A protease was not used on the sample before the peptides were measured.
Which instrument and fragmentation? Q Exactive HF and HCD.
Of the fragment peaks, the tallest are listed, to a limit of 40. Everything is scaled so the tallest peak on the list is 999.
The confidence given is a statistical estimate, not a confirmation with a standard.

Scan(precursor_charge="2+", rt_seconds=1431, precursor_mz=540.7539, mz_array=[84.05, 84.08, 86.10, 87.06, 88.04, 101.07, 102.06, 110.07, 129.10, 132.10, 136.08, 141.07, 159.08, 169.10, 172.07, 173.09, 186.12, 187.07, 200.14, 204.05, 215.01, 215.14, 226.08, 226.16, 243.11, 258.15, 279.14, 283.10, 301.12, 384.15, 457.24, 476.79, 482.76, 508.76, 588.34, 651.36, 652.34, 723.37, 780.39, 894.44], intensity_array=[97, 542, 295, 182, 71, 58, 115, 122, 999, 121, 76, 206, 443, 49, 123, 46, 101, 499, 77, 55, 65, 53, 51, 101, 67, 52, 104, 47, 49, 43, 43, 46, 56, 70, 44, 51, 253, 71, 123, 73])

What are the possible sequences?
GENGAGKSTM[+15.9949]L (99%)

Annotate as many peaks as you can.
84.05 is immonium E-H2O, 84.08 is immonium K-NH3, 86.10 is immonium L/I, 87.06 is immonium N, 102.06 is immonium E, 132.10 is y1, 159.08 is a2, 187.07 is b2, 215.14 is y2-CH4SO, 243.11 is int. NGA, 279.14 is y2, 283.10 is b3-H2O, 301.12 is b3, 508.76 is prec-CH4SO^2, 588.34 is y6-CH4SO, 652.34 is y6, 723.37 is y7, 780.39 is y8, 894.44 is y9

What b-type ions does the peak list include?
b2 and b3.

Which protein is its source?
ATP-binding cassette sub-family F member 3 (ABCF3, Q9NUQ8), residues 525 to 535.

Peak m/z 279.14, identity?
For m/z 279.14, the assignment is y2: the last 2 residues (ML), charge 1+.

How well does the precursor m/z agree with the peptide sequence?
Compared with the calculated m/z (540.7531), the error amounts to +1.4 ppm.